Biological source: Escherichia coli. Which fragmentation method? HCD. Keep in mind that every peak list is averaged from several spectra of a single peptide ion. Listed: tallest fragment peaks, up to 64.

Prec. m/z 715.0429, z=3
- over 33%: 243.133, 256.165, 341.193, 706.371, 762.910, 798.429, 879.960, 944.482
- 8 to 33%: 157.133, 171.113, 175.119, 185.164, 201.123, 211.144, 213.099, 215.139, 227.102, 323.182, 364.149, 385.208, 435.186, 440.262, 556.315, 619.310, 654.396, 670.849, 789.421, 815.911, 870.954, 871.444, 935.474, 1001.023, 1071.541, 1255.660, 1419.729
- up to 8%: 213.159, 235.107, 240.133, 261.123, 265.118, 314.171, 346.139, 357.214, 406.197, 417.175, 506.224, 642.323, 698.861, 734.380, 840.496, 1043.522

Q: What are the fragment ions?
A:
- internal-LV-CO, 185.164
- internal-VT, 201.123
- internal-LV, 213.159
- internal-TL, 215.139
- internal-YA, 235.107
- internal-IE, 243.133
- b3, 256.165
- internal-AIE, 314.171
- y3-H2O, 323.182
- y3, 341.193
- internal-EYA-H2O, 346.139
- a4, 357.214
- internal-EYA, 364.149
- b4, 385.208
- internal-IEY, 406.197
- y4, 440.262
- y10^2, 556.315
- b6, 619.310
- y6, 654.396
- y12^2, 670.849
- y13^2, 706.371
- y14^2, 762.910
- y15-H2O^2, 789.421
- y15^2, 798.429
- y8, 840.496
- y16-H2O^2, 870.954
- y16-NH3^2, 871.444
- y16^2, 879.960
- y17-H2O^2, 935.474
- y17^2, 944.482
- y18^2, 1001.023

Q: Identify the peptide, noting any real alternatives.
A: AAIEYAIANDRDSVTLVHKG
Match confidence: very high
Alternatives: none

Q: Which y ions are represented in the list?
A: y3, y4, y6, y8, y10, y12, y13, y14, y15, y16, y17 and y18.

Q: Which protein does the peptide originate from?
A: Isocitrate dehydrogenase [NADP] (icd, P08200), residues 212 to 231.

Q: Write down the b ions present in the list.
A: b3, b4 and b6.